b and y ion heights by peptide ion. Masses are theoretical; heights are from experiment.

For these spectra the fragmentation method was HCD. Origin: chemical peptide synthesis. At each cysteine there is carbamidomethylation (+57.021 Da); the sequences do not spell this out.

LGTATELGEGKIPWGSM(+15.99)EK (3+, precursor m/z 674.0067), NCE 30
1334.641=8 <y12>
1148.577=5 <y10>
1057.552=12 <b11>
963.460=17 <y8>
953.964=30 <y18++>
925.454=26 <y17++>
874.930=21 <y16++>
850.376=100 <y7>
839.411=37 <y15++>
788.887=32 <y14++>
753.324=12 <y6>
727.388=5 <b14++>
724.366=28 <y13++>
667.824=27 <y12++>
574.792=8 <y10++>
573.288=6 <b6>
567.244=15 <y5>
482.234=6 <y8++>
444.245=4 <b5>
425.692=44 <y7++>
343.198=6 <b4>
284.126=3 <y5++>
272.160=12 <b3>
212.099=5 <y3++>
171.113=16 <b2>
147.113=13 <y1>

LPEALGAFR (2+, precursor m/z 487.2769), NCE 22
860.462=5 <y8>
799.435=1 <b8>
763.410=11 <y7>
652.366=1 <b7>
634.367=8 <y6>
581.329=1 <b6>
563.330=7 <y5>
524.308=4 <b5>
450.246=14 <y4>
430.735=100 <y8++>
411.224=6 <b4>
393.224=1 <y3>
382.208=1 <y7++>
340.187=4 <b3>
322.187=1 <y2>
282.169=1 <y5++>
211.144=7 <b2>
175.119=1 <y1>

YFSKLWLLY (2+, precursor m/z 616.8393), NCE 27
1069.608=11 <y8>
1051.598=37 <b8>
938.513=100 <b7>
922.540=58 <y7>
835.508=4 <y6>
825.429=21 <b6>
707.413=2 <y5>
639.350=10 <b5>
594.329=3 <y4>
535.308=1 <y8++>
526.302=4 <b8++>
469.760=15 <b7++>
408.249=2 <y3>
398.171=4 <b3>
311.139=22 <b2>
295.165=48 <y2>
182.081=74 <y1>